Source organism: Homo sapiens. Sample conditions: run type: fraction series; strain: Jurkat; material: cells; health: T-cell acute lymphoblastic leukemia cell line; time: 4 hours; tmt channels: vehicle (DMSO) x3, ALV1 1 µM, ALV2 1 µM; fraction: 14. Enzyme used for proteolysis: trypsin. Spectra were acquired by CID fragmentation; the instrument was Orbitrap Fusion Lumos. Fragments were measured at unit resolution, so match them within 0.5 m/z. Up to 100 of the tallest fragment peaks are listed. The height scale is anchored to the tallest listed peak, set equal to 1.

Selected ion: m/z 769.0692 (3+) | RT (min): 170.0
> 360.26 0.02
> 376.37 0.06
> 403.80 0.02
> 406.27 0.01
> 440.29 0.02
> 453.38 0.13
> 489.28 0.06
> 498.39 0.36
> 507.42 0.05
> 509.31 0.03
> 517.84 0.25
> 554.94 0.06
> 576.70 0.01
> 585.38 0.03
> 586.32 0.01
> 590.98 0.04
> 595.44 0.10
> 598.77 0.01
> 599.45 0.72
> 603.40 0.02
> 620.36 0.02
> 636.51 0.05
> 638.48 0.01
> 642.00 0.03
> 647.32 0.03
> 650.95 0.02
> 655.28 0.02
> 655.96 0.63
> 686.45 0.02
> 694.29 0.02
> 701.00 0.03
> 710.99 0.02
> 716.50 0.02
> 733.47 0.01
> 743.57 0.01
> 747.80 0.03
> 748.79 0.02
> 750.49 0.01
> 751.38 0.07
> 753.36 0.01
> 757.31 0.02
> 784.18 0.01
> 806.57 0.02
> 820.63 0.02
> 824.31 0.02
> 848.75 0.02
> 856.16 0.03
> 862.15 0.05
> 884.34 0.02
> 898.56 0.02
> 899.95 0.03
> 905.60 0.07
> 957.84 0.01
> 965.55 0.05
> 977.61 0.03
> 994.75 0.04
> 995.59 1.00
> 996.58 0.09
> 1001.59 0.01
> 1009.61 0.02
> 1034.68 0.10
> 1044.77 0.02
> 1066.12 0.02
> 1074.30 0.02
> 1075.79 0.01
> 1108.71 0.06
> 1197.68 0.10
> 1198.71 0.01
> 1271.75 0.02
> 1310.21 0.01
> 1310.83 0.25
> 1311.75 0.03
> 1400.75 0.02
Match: (+229.16)-GPPNPNVEYIPFDEMK(+229.16) (99%)
Chemical formula: C100[13C]8H163N21[15N]2O30S
Theoretical neutral mass: 2304.1866 Da
Error: -0.4 ppm
Share of listed intensity explained: 82%
Bond coverage: 10 of 15
Taxon: Homo sapiens
Residues the ladder does not order: G1-N4, P5-N6, D13-E14
Labelled peaks:
- y1 +K(+229.16), 376.37
- y2 +M, 507.42
- y4 +DE, 751.38
- y5 +F, 898.56
- y6 +P, 995.59
- y6^2+, 498.39
- y7 +I, 1108.71
- y7^2+, 554.94
- y8 +Y, 1271.75
- y9 +E, 1400.75
- y9^2+, 701.00
- y12^2+ +PNV, 856.16
- b4, 595.44
- b6 +PN, 806.57
- b7 +V, 905.60
- b8 +E, 1034.68
- b8^2+, 517.84
- b9 +Y, 1197.68
- b9^2+, 599.45
- b10 +I, 1310.83
- b10^2+, 655.96
- b14^2+, 899.95
- b15^2+ +M, 965.55
- y6-H2O, 977.61
- a3, 453.38
- y6 isotope, 996.58
- b9 isotope, 1198.71
- b10 isotope, 1311.75